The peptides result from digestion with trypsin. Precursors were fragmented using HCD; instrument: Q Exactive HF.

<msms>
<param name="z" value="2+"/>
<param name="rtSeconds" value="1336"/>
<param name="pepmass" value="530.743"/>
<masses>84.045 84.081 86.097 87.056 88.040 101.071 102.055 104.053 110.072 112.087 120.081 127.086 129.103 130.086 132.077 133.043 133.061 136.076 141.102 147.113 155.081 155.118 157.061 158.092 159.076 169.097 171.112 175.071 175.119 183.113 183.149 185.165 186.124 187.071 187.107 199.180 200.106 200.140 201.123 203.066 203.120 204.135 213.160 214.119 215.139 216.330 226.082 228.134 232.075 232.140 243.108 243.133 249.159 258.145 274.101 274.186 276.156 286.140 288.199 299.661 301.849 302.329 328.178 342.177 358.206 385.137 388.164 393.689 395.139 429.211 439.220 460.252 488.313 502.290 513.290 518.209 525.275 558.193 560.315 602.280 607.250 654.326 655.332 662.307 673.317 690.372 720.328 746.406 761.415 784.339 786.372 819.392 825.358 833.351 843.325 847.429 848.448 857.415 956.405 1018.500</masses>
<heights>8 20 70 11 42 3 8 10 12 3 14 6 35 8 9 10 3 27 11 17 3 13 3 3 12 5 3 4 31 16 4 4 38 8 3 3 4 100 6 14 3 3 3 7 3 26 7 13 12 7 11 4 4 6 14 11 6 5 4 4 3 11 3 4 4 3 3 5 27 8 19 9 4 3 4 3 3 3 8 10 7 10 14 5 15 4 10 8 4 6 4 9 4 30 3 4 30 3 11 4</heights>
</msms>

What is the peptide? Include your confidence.
NIC[Carbamidomethyl]AYYEK - 99%

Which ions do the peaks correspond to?
mz,ion
200.14,a2
86.10,L/I immonium
129.10,y1-H2O
833.35,y6
136.08,Y immonium
395.14,C[Carbamidomethyl]AY internal
84.08,K-NH3 immonium
439.22,y3
147.11,y1
673.32,y5
228.13,b2
87.06,a1
133.04,C(cam) immonium
602.28,y4
84.05,E-H2O immonium
102.06,E immonium
130.09,y1-NH3
258.15,y2-H2O
276.16,y2
388.16,b3

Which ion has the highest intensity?
Peak m/z 200.140 -> a2: the first 2 residues (NI), charge 1+, minus CO.